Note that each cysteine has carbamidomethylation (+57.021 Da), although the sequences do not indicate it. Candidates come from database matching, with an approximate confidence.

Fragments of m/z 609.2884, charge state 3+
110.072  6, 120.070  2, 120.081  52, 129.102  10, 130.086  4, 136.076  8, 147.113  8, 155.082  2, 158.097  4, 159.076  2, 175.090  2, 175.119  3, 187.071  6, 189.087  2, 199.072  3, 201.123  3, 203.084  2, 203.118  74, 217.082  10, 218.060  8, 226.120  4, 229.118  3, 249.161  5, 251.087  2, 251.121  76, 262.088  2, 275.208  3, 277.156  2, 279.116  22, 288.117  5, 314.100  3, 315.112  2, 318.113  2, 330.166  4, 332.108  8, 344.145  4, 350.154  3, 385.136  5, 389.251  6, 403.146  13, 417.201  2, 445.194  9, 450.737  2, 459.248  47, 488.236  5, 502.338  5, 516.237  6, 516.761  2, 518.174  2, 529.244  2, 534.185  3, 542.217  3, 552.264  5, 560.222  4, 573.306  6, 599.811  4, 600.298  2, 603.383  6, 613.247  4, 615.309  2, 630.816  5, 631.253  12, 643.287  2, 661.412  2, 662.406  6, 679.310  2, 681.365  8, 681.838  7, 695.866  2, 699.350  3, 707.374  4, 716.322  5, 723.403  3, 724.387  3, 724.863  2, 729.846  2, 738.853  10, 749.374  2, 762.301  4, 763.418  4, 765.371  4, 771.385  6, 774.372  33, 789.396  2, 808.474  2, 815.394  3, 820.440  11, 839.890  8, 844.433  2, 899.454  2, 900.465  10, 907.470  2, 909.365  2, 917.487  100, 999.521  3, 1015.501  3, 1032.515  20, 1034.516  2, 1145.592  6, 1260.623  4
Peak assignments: [(120.081, "F immonium"), (129.102, "y1-H2O"), (130.086, "y1-NH3"), (147.113, "y1"), (155.082, "internal PG"), (159.076, "internal AD-CO"), (175.090, "internal MA-CO"), (187.071, "internal AD"), (189.087, "internal DT-CO"), (199.072, "internal DT-H2O"), (201.123, "internal DL-CO"), (203.084, "internal MA"), (217.082, "internal DT"), (218.060, "internal GC"), (229.118, "internal DL"), (251.121, "a2"), (275.208, "y2"), (279.116, "b2"), (288.117, "internal ADT"), (314.100, "internal DTD-H2O"), (315.112, "internal PGC"), (318.113, "internal MAD"), (330.166, "internal TDL"), (332.108, "internal DTD"), (344.145, "internal DLD"), (350.154, "b3"), (389.251, "y3"), (403.146, "internal ADTD"), (445.194, "internal DTDL"), (450.737, "y8-NH3++"), (459.248, "y8++"), (502.338, "y4"), (516.761, "y9++"), (529.244, "internal PGCTL"), (573.306, "y10++"), (603.383, "y5"), (630.816, "y11++"), (643.287, "internal PGCTLN"), (729.846, "y13-H2O++"), (738.853, "y13++"), (763.418, "y6"), (765.371, "y14-H2O++"), (774.372, "y14++"), (820.440, "y7"), (839.890, "y15++"), (900.465, "y8-NH3"), (909.365, "b8"), (917.487, "y8"), (1032.515, "y9"), (1145.592, "y10"), (1260.623, "y11")]
ID: FMADTDLDPGCTLNKK
Conf.: 0.99
Elemental formula: C77H124N20O27S2
Calculated monoisotopic mass: 1824.8386 Da
Error: +2.6 ppm
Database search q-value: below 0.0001
Source protein: Threonine--tRNA ligase 1, cytoplasmic (Tars1, Q9D0R2)
Protein positions: 645-660
Organism: Mus musculus
Neutral mass: 1824.843 Da
Residues the ladder does not order: D4-T5

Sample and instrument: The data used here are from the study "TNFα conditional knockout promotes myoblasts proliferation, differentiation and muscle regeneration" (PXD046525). Source organism: Mus musculus. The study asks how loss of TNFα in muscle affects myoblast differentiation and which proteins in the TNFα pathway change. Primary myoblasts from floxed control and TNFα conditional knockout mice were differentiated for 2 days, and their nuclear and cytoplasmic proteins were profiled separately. Recorded for this sample: material: primary myoblasts; genotype: floxed control (Tnf flox); time: 2 days differentiation; extract: cytoplasmic protein fraction. Proteins were subjected to digestion with trypsin. The mass spectrometer used was Orbitrap Exploris 480, with HCD as the fragmentation method.